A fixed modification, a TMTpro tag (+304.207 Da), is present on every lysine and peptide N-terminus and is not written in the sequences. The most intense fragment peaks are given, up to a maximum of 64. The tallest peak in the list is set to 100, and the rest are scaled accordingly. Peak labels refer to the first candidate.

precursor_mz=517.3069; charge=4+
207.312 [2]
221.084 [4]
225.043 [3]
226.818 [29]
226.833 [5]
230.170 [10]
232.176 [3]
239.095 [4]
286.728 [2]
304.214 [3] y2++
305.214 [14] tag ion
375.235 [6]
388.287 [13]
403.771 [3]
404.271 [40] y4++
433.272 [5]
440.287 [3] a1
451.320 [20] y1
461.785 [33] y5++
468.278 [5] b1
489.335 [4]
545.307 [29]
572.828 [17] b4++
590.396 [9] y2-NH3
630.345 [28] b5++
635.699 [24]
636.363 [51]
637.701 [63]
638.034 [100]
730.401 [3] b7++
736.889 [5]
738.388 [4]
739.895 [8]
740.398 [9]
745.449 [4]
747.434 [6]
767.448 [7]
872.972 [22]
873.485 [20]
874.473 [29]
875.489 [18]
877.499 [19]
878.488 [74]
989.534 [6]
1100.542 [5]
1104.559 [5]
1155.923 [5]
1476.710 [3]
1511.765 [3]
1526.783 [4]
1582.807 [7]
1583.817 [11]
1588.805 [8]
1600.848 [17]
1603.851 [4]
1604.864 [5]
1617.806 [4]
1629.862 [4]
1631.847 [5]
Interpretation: YEKDDSIRK
Certainty: 0.99
Could also be: none in contention
Molecular formula: C73[13C]21H155N17[15N]6O27 | Theoretical neutral mass: 2065.1989 Da | Intensity explained: 20% | Neutral mass: 2065.198 Da | Residues whose order the peaks leave open: E2-D4, S6-I7

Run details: The protease used was trypsin. Instrument: Orbitrap Fusion Lumos.